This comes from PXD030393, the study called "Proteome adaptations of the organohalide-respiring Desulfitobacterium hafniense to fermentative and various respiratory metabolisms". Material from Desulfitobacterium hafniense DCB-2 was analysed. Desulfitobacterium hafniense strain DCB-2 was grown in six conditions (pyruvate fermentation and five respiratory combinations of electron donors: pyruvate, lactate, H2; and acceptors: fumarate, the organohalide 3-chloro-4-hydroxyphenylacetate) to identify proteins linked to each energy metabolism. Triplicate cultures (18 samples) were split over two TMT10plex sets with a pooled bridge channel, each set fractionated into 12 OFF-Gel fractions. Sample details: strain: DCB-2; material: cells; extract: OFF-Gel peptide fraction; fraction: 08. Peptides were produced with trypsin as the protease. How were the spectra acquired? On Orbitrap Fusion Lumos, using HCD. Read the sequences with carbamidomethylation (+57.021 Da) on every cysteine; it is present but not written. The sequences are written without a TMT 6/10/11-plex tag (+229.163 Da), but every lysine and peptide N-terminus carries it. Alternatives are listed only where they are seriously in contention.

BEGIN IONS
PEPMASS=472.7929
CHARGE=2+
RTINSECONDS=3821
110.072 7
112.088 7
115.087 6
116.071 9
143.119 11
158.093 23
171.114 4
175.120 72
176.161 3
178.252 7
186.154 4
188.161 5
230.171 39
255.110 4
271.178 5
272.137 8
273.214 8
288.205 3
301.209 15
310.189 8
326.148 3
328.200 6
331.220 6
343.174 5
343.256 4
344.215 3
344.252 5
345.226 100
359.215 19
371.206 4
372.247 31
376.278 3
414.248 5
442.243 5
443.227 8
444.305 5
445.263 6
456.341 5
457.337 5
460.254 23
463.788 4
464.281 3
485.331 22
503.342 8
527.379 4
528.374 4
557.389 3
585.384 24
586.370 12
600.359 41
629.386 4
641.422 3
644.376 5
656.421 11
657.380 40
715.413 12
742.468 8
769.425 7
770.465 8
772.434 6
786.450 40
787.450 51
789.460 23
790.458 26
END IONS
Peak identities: 175.120 is y1; 288.205 is y2; 345.226 is y3; 460.254 is y4; 644.376 is y6; 301.209 is b1; 372.247 is b2; 485.331 is b3; 600.359 is b4; 657.380 is b5; 770.465 is b6; 158.093 is y1-NH3; 271.178 is y2-NH3; 328.200 is y3-NH3; 442.243 is y4-H2O; 443.227 is y4-NH3; 273.214 is a1; 344.252 is a2; 457.337 is a3; 629.386 is a5; 742.468 is a6; 463.788 is p-H2O++; 464.281 is p-NH3++; 143.119 is int. GI-CO; 171.114 is int. GI; 112.088 is imm. R-NH3; 230.171 is tag ion
Candidates, best first:
* AALN[Deamidated]GIR (confidence 99%)
Modified residues: deamidation on N4; Molecular formula: C38[13C]4H74N11[15N]O12; Precursor mass error: +6.2 ppm; Matched intensity: 58%; Backbone bonds with an ion: 6 of 6; From protein: GIY-YIG nuclease family protein (Dhaf_1088, B8FZS4); Protein's organism: Desulfitobacterium hafniense; Neutral mass: 943.571 Da; Residues the ladder does not order: none